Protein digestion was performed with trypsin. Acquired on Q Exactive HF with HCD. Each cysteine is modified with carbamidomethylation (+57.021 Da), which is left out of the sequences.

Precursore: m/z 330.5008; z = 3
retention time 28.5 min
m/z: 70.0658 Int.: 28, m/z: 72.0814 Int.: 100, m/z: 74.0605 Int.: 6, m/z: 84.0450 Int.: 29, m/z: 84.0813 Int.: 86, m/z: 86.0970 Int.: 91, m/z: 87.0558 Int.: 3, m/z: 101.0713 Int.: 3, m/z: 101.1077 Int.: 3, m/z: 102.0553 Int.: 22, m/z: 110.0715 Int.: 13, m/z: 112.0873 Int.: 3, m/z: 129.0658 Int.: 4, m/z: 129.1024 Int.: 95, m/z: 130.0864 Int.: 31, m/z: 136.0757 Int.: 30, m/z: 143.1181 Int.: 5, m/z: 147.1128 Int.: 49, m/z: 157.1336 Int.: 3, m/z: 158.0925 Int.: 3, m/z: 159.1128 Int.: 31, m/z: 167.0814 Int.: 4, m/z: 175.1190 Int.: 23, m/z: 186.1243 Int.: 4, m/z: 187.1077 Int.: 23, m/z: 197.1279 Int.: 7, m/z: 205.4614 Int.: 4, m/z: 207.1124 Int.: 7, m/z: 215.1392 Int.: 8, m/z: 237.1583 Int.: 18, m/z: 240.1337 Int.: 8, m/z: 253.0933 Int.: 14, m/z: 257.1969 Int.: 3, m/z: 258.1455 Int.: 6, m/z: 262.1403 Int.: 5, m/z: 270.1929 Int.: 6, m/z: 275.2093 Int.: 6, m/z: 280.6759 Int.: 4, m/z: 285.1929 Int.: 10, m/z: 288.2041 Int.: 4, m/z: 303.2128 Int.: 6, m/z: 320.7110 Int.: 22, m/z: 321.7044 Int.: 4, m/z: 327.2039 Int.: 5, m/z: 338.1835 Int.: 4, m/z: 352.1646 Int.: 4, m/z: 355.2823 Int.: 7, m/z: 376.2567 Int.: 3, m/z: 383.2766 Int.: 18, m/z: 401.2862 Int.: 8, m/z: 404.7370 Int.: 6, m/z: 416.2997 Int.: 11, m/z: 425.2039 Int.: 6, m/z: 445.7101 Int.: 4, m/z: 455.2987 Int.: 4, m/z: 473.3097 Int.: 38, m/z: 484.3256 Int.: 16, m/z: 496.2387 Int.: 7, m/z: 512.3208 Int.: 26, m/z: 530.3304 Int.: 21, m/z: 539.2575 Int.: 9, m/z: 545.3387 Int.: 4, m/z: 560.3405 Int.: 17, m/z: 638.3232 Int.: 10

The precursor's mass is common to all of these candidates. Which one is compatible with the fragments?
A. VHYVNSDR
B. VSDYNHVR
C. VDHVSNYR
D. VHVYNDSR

C.

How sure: 98%
Peak identities:
| m/z | ion |
|---|---|
| 72.0814 | imm. V |
| 87.0558 | imm. N |
| 110.0715 | imm. H |
| 112.0873 | imm. R-NH3 |
| 136.0757 | imm. Y |
| 158.0925 | y1-NH3 |
| 175.1190 | y1 |
| 187.1077 | a2 |
| 338.1835 | y2 |
| 352.1646 | b3 |
| 445.7101 | y7^2 |
| 539.2575 | y4 |
| 638.3232 | y5 |